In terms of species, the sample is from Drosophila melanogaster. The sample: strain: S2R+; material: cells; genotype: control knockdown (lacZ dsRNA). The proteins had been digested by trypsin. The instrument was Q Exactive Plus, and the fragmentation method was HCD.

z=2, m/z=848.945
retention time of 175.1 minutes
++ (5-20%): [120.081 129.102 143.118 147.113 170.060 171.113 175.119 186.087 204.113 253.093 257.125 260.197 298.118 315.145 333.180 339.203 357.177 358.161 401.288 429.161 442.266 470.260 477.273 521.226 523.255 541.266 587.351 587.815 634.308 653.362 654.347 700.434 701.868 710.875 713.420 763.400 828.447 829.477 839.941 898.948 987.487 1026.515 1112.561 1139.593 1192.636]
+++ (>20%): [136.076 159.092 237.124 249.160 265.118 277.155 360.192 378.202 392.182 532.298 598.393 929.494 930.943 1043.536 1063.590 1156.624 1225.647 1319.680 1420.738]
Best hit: YLTYLNTDDPLQIK
Reliability: near certain, 99%
Modifications: none
Theoretical neutral mass: 1695.8720 Da
Matched intensity: 55%
Source protein: Transcription elongation factor SPT5 (Spt5, Q9V460)
Protein positions: 237-250
Species: Drosophila melanogaster
What each peak is:
y1-H2O 129.102
immonium Y 136.076
y1 147.113
internal TY-CO 237.124
a2 249.160
y2 260.197
internal TY 265.118
b2 277.155
internal PLQ 339.203
b3-H2O 360.192
b3 378.202
internal TDDP 429.161
b4-H2O 523.255
b4 541.266
y5 598.393
b5 654.347
y12-H2O^2 701.868
y12^2 710.875
y6 713.420
y7 828.447
parent-H2O^2 839.941
y8 929.494
y9-NH3 1026.515
y9 1043.536
y10-NH3 1139.593
y10 1156.624
y11 1319.680
y12 1420.738